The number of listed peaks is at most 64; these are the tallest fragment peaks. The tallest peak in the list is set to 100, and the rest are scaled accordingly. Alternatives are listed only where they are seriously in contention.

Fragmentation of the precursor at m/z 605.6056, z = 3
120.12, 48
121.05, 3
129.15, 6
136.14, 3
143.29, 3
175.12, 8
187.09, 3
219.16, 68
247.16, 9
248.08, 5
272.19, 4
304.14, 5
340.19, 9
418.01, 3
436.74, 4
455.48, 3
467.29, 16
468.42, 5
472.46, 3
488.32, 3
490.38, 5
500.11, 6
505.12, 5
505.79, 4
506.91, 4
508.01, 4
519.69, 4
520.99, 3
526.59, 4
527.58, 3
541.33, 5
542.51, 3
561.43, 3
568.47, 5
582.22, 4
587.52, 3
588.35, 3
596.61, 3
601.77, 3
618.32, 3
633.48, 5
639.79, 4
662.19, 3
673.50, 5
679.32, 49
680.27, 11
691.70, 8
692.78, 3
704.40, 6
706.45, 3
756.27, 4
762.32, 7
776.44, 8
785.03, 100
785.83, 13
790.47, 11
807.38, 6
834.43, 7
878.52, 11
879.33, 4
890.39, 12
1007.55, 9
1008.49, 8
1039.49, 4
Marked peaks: {"175.12": "y1", "467.29": "y3", "582.22": "y4", "679.32": "y5", "340.19": "y5++", "807.38": "y6", "878.52": "y7", "1007.55": "y8", "568.47": "y9++", "785.03": "y13++", "834.43": "y14++", "247.16": "b2", "219.16": "a2", "790.47": "b7-H2O or y6-NH3", "120.12": "Imm-F", "136.14": "Imm-Y", "468.42": "y3 isotope", "879.33": "y7 isotope"}
Peptide call: FVGESC[+57.0215]KEAQPDYER
Confidence: very high
Not ruled out: none in contention
PTMs: carbamidomethylation on C6
Chemical formula: C77H115N21O28S
Monoisotopic mass: 1813.7941 Da
Error: +0.5 ppm
Matched intensity: 63%
Bond coverage: 10 of 14
Observed mass: 1813.795 Da
Residues the ladder does not order: G3-C6, Y13-E14

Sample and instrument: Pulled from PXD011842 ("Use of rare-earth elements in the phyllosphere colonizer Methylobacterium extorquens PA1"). The sample was sourced from Methylorubrum extorquens PA1. The proteins underwent trypsin digestion. The instrument was Orbitrap Fusion, and the fragmentation method was HCD. The fragment scans are low resolution (about ±0.5 m/z).